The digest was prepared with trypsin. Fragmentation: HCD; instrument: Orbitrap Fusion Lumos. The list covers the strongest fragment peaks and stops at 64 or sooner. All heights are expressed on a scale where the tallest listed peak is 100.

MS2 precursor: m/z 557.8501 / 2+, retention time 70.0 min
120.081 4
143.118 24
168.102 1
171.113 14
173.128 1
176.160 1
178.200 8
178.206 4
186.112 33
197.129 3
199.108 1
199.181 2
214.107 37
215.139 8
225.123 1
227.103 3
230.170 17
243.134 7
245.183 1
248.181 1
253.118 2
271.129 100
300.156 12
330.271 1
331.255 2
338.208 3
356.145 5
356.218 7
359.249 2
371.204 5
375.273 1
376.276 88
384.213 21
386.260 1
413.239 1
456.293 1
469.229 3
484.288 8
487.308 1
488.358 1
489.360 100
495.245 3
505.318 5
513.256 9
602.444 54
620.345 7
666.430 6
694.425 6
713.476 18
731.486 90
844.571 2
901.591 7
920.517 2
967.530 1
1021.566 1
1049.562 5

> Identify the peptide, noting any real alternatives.
[Acetyl]-LDLLLEK[TMT6plex] (prob. 85%)

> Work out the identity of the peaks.
271.129 is b2, 731.486 is y4, 376.276 is y1, 384.213 is b3, 713.476 is y4-H2O, 230.170 is cleaved tag, 243.134 is a2, 356.218 is a3, 505.318 is y2, 253.118 is b2-H2O, 844.571 is y5, 359.249 is y1-NH3, 487.308 is y2-H2O

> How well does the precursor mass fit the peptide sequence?
Theory gives m/z 557.8497; the error is then +0.7 ppm.